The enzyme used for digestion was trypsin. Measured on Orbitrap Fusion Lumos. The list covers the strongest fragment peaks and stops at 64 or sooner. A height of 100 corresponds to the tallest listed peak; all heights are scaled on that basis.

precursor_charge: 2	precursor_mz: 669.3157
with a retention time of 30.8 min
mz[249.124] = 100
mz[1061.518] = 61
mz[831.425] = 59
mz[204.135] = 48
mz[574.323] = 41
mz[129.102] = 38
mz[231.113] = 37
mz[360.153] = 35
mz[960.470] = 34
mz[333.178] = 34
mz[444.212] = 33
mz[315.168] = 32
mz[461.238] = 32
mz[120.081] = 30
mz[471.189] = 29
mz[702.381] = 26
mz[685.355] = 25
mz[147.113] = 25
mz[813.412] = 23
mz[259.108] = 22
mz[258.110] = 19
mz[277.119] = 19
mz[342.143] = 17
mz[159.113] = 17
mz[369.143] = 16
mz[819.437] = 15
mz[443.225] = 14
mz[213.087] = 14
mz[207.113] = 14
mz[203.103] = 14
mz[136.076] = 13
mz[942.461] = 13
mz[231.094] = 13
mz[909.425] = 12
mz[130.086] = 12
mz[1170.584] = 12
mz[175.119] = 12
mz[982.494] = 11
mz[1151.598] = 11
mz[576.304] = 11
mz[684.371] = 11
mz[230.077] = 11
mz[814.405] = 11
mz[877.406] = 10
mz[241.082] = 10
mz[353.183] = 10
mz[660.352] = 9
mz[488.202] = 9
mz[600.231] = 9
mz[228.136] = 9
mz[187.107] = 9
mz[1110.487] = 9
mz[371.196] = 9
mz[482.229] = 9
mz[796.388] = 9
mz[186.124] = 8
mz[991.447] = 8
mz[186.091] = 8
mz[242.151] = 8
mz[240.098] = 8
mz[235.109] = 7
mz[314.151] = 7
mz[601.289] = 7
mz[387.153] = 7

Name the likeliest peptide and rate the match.
EFTEEQLKEGQ
Probability correct: 0.98
Other contenders: none found

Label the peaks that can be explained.
461.238: y4
574.323: y5
702.381: y6
831.425: y7
960.470: y8
1061.518: y9
277.119: b2
877.406: b7
443.225: y4-H2O
444.212: y4-NH3
684.371: y6-H2O
685.355: y6-NH3
813.412: y7-H2O
814.405: y7-NH3
942.461: y8-H2O
259.108: b2-H2O
360.153: b3-H2O
249.124: a2
240.098: internal EQ-H2O
242.151: internal QL
258.110: internal EQ
315.168: internal KEG
353.183: internal EQL-H2O
369.143: internal EEQ-H2O
371.196: internal EQL
387.153: internal EEQ
488.202: internal TEEQ
120.081: imm(F)

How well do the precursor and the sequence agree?
Theoretical m/z = 669.3146, thus error = +1.6 ppm.